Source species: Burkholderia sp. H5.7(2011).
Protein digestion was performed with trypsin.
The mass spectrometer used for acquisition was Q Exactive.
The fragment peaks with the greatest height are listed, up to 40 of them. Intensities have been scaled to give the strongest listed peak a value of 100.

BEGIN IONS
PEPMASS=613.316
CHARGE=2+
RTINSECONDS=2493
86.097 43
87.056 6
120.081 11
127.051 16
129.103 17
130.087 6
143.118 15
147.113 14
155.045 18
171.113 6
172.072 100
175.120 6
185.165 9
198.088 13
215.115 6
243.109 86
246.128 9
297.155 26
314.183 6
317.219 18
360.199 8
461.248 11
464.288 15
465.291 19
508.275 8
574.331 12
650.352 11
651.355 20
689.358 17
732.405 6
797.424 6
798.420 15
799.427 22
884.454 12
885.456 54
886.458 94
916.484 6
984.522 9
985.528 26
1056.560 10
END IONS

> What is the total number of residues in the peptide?
12 amino acid residues.

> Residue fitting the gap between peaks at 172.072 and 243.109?
The two peaks differ by 71.037; this matches alanine (A), residue mass 71.037.

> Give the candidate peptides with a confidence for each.
GNAVSFGEFGLK [0.99]

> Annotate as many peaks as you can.
- y1, 147.113
- y3, 317.219
- y4, 464.288
- y6, 650.352
- y7, 797.424
- y8, 884.454
- b2, 172.072
- b3, 243.109
- y1-H2O, 129.103
- y1-NH3, 130.087
- b2-NH3, 155.045
- a3, 215.115
- int(AV-CO), 143.118
- int(AV), 171.113
- Imm-L/I, 86.097
- Imm-N, 87.056
- Imm-F, 120.081